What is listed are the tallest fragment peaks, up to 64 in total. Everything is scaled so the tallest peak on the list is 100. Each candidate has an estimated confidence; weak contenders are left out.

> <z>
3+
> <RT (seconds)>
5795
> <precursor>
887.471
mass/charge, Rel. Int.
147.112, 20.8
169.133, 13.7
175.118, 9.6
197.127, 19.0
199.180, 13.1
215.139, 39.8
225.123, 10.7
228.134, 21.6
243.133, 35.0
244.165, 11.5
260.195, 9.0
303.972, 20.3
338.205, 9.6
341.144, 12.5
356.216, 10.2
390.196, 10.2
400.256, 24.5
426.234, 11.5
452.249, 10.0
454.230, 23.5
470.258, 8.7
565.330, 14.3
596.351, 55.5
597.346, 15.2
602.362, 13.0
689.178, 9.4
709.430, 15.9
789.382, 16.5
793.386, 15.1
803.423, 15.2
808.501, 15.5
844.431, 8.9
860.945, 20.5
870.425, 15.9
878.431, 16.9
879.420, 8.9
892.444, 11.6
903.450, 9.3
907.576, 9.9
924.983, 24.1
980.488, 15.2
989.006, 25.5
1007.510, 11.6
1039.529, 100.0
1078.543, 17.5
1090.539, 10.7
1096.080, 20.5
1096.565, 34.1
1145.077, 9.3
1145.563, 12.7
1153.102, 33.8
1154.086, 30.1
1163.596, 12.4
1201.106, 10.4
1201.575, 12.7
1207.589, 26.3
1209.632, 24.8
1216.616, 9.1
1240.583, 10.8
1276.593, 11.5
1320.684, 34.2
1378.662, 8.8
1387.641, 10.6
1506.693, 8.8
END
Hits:
- ELLNLTQQDYVNRIEELNQSLK: 90%
Modifications: none
Molecular formula: C115H190N32O40
Calculated mass: 2659.3817 Da
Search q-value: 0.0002
Protein: VPS35 endosomal protein-sorting factor-like (VPS35L, A0ABI0NJF3)
Residues: 175-196
Taxon: Bos taurus
Precursor neutral mass: 2659.391 Da
Annotation: [(147.112, "y1+"), (260.195, "y2+"), (803.423, "y13++"), (860.945, "y14++"), (924.983, "y15++"), (989.006, "y16++"), (1039.529, "y17++"), (1096.080, "y18++"), (1153.102, "y19++"), (1209.632, "y20++"), (243.133, "b2+"), (356.216, "b3+"), (470.258, "b4+"), (1201.106, "b20++"), (980.488, "y16-NH3++"), (225.123, "b2-H2O+"), (338.205, "b3-H2O+"), (452.249, "b4-H2O+"), (565.330, "b5-H2O+"), (1201.575, "b10-NH3+"), (215.139, "a2+"), (228.134, "internal-LN")]

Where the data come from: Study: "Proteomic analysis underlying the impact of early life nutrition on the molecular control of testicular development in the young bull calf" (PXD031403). Sampled organism(s): Bos taurus. Sample details: material: testes parenchyma. Protease for the digest: trypsin. These are HCD spectra acquired on Q Exactive.